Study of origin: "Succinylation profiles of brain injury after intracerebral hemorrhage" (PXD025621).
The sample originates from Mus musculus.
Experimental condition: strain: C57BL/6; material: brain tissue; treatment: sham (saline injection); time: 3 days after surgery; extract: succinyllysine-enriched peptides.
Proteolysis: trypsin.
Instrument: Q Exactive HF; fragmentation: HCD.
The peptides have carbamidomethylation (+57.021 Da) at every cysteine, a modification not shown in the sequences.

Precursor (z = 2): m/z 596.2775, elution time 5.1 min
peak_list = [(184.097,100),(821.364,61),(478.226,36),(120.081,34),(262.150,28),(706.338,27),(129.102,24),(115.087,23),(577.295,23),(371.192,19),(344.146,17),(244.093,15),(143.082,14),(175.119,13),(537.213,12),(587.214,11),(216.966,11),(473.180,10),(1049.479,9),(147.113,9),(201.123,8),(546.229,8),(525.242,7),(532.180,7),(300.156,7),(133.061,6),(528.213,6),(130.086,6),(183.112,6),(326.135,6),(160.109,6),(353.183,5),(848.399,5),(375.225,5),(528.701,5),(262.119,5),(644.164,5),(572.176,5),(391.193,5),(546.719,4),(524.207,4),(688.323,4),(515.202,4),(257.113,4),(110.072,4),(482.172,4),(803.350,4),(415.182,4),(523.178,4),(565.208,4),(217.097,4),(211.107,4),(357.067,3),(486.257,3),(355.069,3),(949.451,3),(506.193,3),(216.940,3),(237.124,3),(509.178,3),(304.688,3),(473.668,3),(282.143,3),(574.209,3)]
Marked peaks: 115.087 (a2); 143.082 (b2); 175.119 (y1); 262.150 (y2); 326.135 (internal DEV-H2O); 344.146 (internal DEV); 353.183 (b3-H2O); 371.192 (b3); 391.193 (y3); 415.182 (internal AK(+100.02)D); 478.226 (y4); 525.242 (y8 2+); 577.295 (y5); 688.323 (y6-H2O); 706.338 (y6); 803.350 (y7-H2O); 821.364 (y7); 1049.479 (y8)
Sequences that fit:
#1 AAK(+100.02)DEVSESR - secure, 99%
Monoisotopic mass: 1190.5415 Da
Error: -0.9 ppm
Share of listed intensity explained: 44%
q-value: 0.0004
Source protein: Neurofilament light polypeptide (Nefl, P08551)
Position in protein: 301-310
Taxon: Mus musculus
Measured neutral mass: 1190.540 Da